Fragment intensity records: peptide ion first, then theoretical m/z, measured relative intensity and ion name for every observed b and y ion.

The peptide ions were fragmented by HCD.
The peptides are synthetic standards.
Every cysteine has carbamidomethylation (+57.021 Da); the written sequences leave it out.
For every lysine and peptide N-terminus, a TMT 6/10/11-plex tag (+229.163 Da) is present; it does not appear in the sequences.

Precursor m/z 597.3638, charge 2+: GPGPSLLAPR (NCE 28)
175.119 <276> = y1
272.172 <372> = y2
287.192 <999> = b1
343.209 <128> = y3
384.244 <42> = b2
441.266 <128> = b3
454.272 <106> = y9^2
456.293 <96> = y4
625.351 <159> = b5
738.435 <478> = b6
753.462 <138> = y7
810.483 <96> = y8
851.519 <383> = b7
907.536 <670> = y9
922.556 <839> = b8

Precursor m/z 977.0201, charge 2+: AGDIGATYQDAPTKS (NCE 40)
301.207 <150> = b1
358.229 <90> = b2
463.308 <120> = y2
473.256 <999> = b3
564.355 <40> = y3
586.340 <130> = b4
643.361 <200> = b5
661.408 <400> = y4
714.398 <160> = b6
732.445 <310> = y5
815.446 <110> = b7
847.472 <50> = y6
975.531 <30> = y7
978.509 <30> = b8
1106.568 <30> = b9
1138.594 <10> = y8
1221.595 <150> = b10
1239.642 <10> = y9
1292.632 <30> = b11

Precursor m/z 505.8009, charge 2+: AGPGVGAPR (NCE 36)
175.119 <361> = y1
272.172 <106> = y2
301.207 <436> = b1
358.229 <340> = b2
400.230 <64> = y4
512.303 <383> = b4
611.371 <244> = b5
653.373 <244> = y7
668.393 <872> = b6
710.394 <723> = y8
739.430 <999> = b7

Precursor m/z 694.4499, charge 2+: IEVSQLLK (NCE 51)
343.254 <579> = b1
376.276 <320> = y1
472.297 <999> = b2
489.360 <140> = y2
571.365 <250> = b3
602.444 <50> = y3
658.397 <210> = b4
730.502 <10> = y4
786.456 <90> = b5
817.534 <10> = y5
899.540 <10> = b6